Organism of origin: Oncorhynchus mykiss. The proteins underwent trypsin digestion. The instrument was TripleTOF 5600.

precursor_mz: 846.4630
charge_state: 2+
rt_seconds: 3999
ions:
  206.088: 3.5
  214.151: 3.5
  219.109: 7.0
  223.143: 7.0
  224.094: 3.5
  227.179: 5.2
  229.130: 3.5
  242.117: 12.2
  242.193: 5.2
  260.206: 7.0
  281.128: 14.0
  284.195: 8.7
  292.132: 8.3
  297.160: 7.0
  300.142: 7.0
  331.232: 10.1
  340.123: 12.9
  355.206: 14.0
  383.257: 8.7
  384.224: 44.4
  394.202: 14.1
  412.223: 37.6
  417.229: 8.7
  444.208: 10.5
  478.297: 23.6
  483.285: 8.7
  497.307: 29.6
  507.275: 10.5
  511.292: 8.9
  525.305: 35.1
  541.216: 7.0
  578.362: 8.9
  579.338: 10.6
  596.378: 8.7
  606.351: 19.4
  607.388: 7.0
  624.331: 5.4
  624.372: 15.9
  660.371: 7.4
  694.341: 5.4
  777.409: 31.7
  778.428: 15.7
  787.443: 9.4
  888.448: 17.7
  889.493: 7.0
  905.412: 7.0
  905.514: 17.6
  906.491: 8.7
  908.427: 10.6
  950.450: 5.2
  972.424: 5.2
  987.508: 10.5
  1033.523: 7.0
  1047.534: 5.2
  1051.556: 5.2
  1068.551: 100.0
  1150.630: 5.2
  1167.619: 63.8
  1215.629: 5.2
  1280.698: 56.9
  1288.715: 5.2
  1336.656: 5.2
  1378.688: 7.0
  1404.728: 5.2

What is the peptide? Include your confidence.
- GPSGLLVYQGNGAFAIK	99%

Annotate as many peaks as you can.
* 242.12 = b3
* 281.13 = b4-H2O
* 292.13 = int(YQ)
* 331.23 = y3
* 384.22 = a5
* 394.20 = b5-H2O
* 412.22 = b5
* 478.30 = y4
* 497.31 = a6
* 525.31 = b6
* 596.38 = a7
* 606.35 = y6
* 624.37 = b7
* 787.44 = b8
* 888.45 = y9-NH3
* 1068.55 = y10
* 1167.62 = y11
* 1280.70 = y12

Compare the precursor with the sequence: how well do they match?
m/z calculated: 846.4594. Resulting error: +4.2 ppm.

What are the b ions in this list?
b3, b5, b6, b7 and b8.